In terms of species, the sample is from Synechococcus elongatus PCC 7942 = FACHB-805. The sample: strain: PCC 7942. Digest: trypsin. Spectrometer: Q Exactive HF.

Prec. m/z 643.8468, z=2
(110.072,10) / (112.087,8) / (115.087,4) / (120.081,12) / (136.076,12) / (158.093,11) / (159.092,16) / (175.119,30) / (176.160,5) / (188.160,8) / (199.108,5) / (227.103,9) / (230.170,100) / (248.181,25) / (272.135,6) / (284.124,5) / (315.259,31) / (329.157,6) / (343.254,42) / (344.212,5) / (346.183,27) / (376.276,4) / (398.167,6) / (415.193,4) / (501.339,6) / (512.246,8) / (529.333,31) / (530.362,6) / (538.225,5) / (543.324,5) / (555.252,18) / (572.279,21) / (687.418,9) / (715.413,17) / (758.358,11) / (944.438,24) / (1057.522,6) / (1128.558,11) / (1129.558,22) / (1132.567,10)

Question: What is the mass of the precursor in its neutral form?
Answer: In daltons, 1285.679, from (m/z − 1.00728) × 2.

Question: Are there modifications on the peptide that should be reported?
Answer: Yes, the peptide is modified: a TMT 6/10/11-plex tag on the N-terminus.

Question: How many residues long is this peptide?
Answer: Residues: 8.

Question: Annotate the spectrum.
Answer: 175.119 is y1 +R, 346.183 is y3 +GN, 572.279 is y5 +PE, 758.358 is y6 +W, 944.438 is y7 +W, 343.254 is b1 +[TMT6plex]-I, 529.333 is b2 +W, 715.413 is b3 +W, 158.093 is y1-NH3, 272.135 is y2-NH3, 329.157 is y3-NH3, 555.252 is y5-NH3, 315.259 is a1, 501.339 is a2, 687.418 is a3, 199.108 is internal PE-CO, 227.103 is internal PE, 284.124 is internal PEG, 398.167 is internal PEGN, 112.087 is immonium R-NH3, 159.092 is immonium W, 230.170 is tag ion

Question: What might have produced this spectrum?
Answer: [TMT6plex]-IWWPEGNR [0.99]

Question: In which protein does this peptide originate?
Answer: Large ribosomal subunit protein bL28 (rpmB, Q31S95), residues 38 to 45.

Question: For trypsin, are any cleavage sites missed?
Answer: No.

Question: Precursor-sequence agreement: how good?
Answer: Referenced to the computed m/z of 643.8458, the error is +1.6 ppm.

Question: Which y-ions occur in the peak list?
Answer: y1, y3, y5, y6 and y7.